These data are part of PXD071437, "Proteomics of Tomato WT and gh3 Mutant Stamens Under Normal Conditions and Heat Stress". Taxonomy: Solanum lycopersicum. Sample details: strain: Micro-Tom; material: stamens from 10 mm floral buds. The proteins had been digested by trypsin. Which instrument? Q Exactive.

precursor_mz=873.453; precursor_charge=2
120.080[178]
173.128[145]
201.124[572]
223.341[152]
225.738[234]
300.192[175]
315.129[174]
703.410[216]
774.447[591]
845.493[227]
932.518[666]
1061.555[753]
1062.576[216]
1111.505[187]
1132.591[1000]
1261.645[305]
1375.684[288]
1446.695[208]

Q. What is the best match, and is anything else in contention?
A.
#1 SLVANEAESAAGSSALLR	99%

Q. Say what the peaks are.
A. a2 173.128 | b2 201.124 | b3 300.192 | internal ANE 315.129 | y7 703.410 | y8 774.447 | y9 845.493 | y10 932.518 | y11 1061.555 | y12 1132.591 | y13 1261.645 | y14 1375.684

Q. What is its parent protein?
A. Uncharacterized protein (LOC101264460, A0A3Q7EIT3), residues 185 to 202.

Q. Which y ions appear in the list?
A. y7, y8, y9, y10, y11, y12, y13 and y14.